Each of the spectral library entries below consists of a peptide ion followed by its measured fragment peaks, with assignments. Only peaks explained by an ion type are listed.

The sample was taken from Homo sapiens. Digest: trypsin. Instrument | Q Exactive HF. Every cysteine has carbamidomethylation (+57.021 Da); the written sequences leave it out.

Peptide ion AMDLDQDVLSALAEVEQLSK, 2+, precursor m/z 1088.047
147.112 9 y1
173.128 5 int. LS-CO
175.089 22 a2
201.123 18 int. LS
203.085 19 b2
229.116 20 int. DL
234.144 27 y2
244.093 20 int. DQ
247.073 14 int. MD
258.107 5 int. EQ
300.154 10 int. AEV
318.111 92 b3
343.158 9 int. QDV
344.145 21 int. DLD
347.227 15 y3
357.175 13 int. LDQ
359.119 17 int. DQD
403.199 11 a4
431.194 15 b4
457.273 5 y4-H2O
458.186 10 int. DQDV
458.258 8 y4-NH3
472.205 13 int. DLDQ
475.186 4 int. MDLD
475.288 24 y4
528.206 4 b5-H2O
546.222 20 b5
586.318 5 y5-H2O
604.331 34 y5
674.272 8 b6
703.396 26 y6
789.308 22 b7
832.440 29 y7
870.372 5 b8-H2O
888.379 15 b8
903.476 48 y8
1001.455 8 b9
1016.560 41 y9
1141.530 4 b11-H2O
1156.609 5 y11-H2O
1174.631 100 y11
1287.715 74 y12
1386.779 28 y13
1501.808 25 y14
1612.829 4 y15-NH3
1629.854 8 y15
1744.881 16 y16
Reliability: near certain

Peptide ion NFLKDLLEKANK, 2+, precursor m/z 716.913
147.113 9 y1
200.140 4 int. KA
244.129 78 y2-NH3
261.158 6 y2
262.118 100 b2
357.213 58 int. LKD
375.203 31 b3
571.319 17 y5-H2O
586.354 3 y10++
702.420 3 y6
826.483 3 b7-H2O
844.487 84 b7
930.528 12 y8
1058.621 92 y9
1171.709 26 y10
Reliability: near certain

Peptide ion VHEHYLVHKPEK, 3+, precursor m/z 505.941
147.113 27 y1
199.108 8 int. PE-CO
209.140 27 a2
227.103 27 int. PE
237.135 100 b2
239.113 8 int. HE-CO
249.098 26 int. HE-H2O
258.145 5 y2-H2O
266.162 52 int. HK
267.110 32 int. HE
301.129 7 int. HY
355.197 15 y3-H2O
366.178 26 b3
373.209 89 y3
386.157 7 int. HEH-H2O
404.167 6 int. HEH
412.159 6 int. EHY-H2O
414.211 4 int. HYL
430.173 17 int. EHY
478.316 7 int. LVHK
483.292 6 y4-H2O
501.306 31 y4
503.237 22 b4
513.282 8 int. HYLV
567.232 5 int. HEHY
620.358 5 y5-H2O
638.357 23 y5
666.300 29 b5
737.431 24 y6
779.389 35 b6
878.454 9 b7
Reliability: near certain

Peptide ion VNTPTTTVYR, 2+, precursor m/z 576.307
175.119 32 y1
186.123 5 a2
197.092 19 b2-NH3
199.107 6 int. TP
201.123 7 int. TV
214.118 55 b2
216.097 18 int. NT
338.182 7 y2
460.746 5 y8-H2O++
538.299 16 y4
639.346 24 y5
740.396 28 y6
837.447 100 y7
Reliability: near certain